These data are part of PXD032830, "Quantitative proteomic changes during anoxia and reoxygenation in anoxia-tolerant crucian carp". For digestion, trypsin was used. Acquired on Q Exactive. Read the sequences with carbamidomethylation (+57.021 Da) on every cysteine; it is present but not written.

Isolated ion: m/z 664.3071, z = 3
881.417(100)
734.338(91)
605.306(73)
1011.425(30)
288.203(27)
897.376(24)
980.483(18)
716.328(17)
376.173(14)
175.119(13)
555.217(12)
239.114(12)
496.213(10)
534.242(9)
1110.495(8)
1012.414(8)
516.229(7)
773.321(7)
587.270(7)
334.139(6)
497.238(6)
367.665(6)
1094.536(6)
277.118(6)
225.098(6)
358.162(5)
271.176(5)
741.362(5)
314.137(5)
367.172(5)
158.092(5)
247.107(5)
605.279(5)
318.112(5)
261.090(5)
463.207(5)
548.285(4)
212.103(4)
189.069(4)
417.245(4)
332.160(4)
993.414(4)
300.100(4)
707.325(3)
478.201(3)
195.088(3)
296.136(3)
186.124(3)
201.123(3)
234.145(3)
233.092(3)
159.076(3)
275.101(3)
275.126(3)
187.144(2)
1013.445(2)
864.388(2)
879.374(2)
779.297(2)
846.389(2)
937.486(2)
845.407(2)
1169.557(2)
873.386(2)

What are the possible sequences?
#1 THHSAAEYNVFEGMELR - 99%

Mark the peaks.
158.092 y1-NH3
159.076 int. SA
175.119 y1
189.069 int. GM
225.098 int. HS
239.114 b2
261.090 int. ME
271.176 y2-NH3
275.126 int. HH
277.118 int. FE
288.203 y2
296.136 int. HSA
300.100 int. EGM-H2O
318.112 int. EGM
334.139 int. FEG
358.162 b3-H2O
367.172 int. HSAA
367.665 b7++
376.173 b3
417.245 y3
463.207 b4
516.229 b5-H2O
534.242 b5
548.285 y4
587.270 b6-H2O
605.279 b6
605.306 y5
864.388 y7-NH3
879.374 b8-H2O
881.417 y7
897.376 b8
980.483 y8
993.414 b9-H2O
1011.425 b9
1094.536 y9
1110.495 b10

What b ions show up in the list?
b2, b3, b4, b5, b6, b7, b8, b9 and b10.

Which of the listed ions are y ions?
y1, y2, y3, y4, y5, y7, y8 and y9.

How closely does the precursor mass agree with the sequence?
With a calculated m/z of 664.3074, the error comes to -0.4 ppm.